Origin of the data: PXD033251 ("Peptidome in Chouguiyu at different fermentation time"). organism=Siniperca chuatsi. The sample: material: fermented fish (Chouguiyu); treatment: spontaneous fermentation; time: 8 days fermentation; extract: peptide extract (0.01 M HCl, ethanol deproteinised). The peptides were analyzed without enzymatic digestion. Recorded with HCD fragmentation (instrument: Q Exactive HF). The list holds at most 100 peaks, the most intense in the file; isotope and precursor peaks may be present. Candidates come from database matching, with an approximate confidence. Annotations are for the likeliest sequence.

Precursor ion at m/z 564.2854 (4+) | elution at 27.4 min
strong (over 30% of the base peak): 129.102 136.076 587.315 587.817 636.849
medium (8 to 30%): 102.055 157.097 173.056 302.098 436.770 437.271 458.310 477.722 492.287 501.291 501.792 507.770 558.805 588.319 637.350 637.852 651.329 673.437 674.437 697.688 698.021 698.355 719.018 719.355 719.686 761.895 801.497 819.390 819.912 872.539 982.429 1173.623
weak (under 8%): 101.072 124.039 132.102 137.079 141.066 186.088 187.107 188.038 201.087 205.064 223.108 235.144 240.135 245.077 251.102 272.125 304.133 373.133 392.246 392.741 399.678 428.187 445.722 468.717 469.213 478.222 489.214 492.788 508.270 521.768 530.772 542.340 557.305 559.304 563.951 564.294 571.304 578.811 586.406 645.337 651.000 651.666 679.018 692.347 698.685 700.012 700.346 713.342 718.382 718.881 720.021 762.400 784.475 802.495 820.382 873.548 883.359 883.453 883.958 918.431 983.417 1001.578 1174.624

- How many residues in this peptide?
  Residue count: 21.

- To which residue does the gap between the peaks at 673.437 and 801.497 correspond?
  A difference of 128.060 is observed; it matches glutamine (Q), residue mass 128.059.

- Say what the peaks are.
  y1 +L 132.102, y4 +RGI 458.310, y5 +K 586.406, y6 +S 673.437, y7 +Q 801.497, y8 +A 872.539, y8++ 436.770, y9 +E 1001.578, y9++ 501.291, y10++ +D 558.805, y11 +G 1173.623, y11++ 587.315, y12++ +V 636.849, y13++ +Y 718.382, y14++ +S 761.895, y16++ +KD 883.453, y18+++ +GQ 651.000, y19+++ +M(+15.99) 700.012, y20+++ +G 719.018, b2 +VG 157.097, b3 +M(+15.99) 304.133, b5 +GQ 489.214, b9 982.429, y7-NH3 784.475, y7-H2O++ 392.246, y7-NH3++ 392.741, y9-H2O++ 492.287, b3-CH4SO 240.135, b9-CH4SO 918.431, a2 129.102, int GD 173.056, int GQ 186.088, int EA 201.087, int GM(+15.99) 205.064, int SY-CO 223.108, int DE 245.077, int SY 251.102, int VGD 272.125, int GDE 302.098, int GDEA 373.133, imm. Q 101.072, imm. E 102.055, imm. Y 136.076, imm. Y isotope 137.079, y8++ isotope 437.271, y9-H2O++ isotope 492.788, y9++ isotope 501.792, y10++ isotope 559.304, y11++ isotope 587.817, y11++ 2nd isotope 588.319, y12++ isotope 637.350, y12++ 2nd isotope 637.852, y18+++ isotope 651.329, y18+++ 2nd isotope 651.666, y6 isotope 674.437, y19+++ isotope 700.346, y13++ isotope 718.881, y20+++ isotope 719.355, y20+++ 2nd isotope 719.686, y20+++ 3rd isotope 720.021, y14++ isotope 762.400, y7 isotope 802.495, y8 isotope 873.548, y16++ isotope 883.958, y11 isotope 1174.624

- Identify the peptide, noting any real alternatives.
  VGM(+15.99)GQKDSYVGDEAQSKRGIL [confident]

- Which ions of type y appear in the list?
  y1, y4, y5, y6, y7, y8, y9, y10, y11, y12, y13, y14, y16, y18, y19 and y20.